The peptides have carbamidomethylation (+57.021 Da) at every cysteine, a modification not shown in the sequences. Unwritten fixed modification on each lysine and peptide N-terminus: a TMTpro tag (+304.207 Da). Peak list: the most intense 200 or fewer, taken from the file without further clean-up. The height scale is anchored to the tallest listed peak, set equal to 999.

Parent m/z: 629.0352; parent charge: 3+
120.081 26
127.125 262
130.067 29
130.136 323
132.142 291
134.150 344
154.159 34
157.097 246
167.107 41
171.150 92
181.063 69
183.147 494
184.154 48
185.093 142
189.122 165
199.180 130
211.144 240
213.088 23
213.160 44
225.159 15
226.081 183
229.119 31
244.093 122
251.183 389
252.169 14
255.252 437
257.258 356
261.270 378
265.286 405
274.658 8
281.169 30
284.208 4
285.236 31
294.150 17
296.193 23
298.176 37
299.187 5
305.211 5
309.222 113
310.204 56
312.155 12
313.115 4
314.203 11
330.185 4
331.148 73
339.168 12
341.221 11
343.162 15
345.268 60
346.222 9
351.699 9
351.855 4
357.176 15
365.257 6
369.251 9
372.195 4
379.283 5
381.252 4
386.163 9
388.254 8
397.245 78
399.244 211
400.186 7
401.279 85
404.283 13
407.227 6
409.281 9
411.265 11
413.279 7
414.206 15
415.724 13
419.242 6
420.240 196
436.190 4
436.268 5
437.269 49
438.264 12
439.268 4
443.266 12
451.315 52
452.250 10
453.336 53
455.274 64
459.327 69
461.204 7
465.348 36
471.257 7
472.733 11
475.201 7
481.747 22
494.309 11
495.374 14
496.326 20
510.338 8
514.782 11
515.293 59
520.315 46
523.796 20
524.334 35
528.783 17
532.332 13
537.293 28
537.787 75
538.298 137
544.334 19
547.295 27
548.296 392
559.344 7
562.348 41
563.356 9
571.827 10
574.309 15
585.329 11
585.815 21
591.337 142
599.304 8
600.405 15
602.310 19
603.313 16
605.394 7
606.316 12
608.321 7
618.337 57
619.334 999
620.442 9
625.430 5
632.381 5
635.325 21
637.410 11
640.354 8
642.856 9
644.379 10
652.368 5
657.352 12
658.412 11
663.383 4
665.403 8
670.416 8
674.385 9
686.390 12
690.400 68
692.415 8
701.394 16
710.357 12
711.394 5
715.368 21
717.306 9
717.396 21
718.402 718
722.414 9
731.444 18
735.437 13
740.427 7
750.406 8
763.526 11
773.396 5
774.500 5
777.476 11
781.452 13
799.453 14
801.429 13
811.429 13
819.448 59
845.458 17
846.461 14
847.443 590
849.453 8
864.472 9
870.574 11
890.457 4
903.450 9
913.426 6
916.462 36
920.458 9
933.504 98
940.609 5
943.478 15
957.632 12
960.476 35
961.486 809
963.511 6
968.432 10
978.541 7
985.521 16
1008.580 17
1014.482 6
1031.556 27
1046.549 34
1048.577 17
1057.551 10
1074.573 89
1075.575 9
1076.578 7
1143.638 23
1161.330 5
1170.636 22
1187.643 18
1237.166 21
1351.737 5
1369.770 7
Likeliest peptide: DQAVENILLSPLVVA
Match probability: 0.99
Mods: only the fixed ones
Chemical formula: C79[13C]7H146N18[15N]2O26
Intensity explained: 58%
Cleavage: one end was not made by the enzyme
Order taken from the database: L9-P11, L12-V13, V14-A15
Assignments: y2+ (189.122) | y4+ (401.279) | b1+ (420.240) | b2+ (548.296) | b3+ (619.334) | b4+ (718.402) | b5+ (847.443) | b6+ (961.486) | b7+ (1074.573) | b8+ (1187.643) | b3-NH3+ (602.310) | b6-H2O+ (943.478) | b7-NH3+ (1057.551) | b8-NH3+ (1170.636) | b10-H2O+ (1369.770) | a3+ (591.337) | a5+ (819.448) | internal SP-CO (157.097) | internal PL-CO (183.147) | internal SP (185.093) | internal PL (211.144) | internal LV (213.160) | internal EN-H2O (226.081) | internal VE (229.119) | internal EN (244.093) | internal LLS-H2O (296.193) | internal LSP (298.176) | internal LLS (314.203) | internal VEN (343.162) | internal ENI (357.176) | internal SPLV (397.245) | internal PLVV (409.281) | intact tag (305.211) | reporter ion (127.125) | reporter ion (130.136) | reporter ion (132.142) | reporter ion (134.150) | b3-NH3+ isotope (603.313) | b7+ isotope (1075.575) | b7+ 2nd isotope (1076.578)

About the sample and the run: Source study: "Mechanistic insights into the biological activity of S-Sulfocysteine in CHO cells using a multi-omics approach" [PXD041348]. The sample was taken from Cricetulus griseus. The sample: run type: fraction series; strain: CHO-K1 GS; material: cells; extract: tryptic peptides, high pH reversed-phase fraction; fraction: fraction 3. Proteins were proteolysed with trypsin. Note that the instrument was timsTOF Pro.